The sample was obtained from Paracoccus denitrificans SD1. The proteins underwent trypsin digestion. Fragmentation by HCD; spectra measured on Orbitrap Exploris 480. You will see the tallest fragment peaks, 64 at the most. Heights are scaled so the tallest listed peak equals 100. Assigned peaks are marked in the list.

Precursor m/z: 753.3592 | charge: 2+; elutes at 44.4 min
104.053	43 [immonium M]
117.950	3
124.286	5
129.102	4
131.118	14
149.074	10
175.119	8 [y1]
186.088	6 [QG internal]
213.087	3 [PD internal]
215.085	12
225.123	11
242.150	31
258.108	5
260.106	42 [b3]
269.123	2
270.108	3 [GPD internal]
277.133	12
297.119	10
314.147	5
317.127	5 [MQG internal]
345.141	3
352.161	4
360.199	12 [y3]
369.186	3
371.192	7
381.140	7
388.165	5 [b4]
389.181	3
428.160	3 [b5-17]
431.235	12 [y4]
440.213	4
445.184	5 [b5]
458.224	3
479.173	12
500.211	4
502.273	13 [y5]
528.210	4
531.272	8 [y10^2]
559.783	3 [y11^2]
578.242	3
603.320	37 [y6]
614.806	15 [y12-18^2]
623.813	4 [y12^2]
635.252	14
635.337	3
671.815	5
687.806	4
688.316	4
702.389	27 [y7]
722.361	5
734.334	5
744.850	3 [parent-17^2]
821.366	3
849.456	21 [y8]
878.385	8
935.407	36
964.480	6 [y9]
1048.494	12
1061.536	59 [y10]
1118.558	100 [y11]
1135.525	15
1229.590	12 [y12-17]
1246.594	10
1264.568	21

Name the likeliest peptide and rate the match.
GAMQGPDFVTAAGQR
Confidence: 0.99
Lower-ranked matches: -

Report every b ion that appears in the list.
b3, b4 and b5.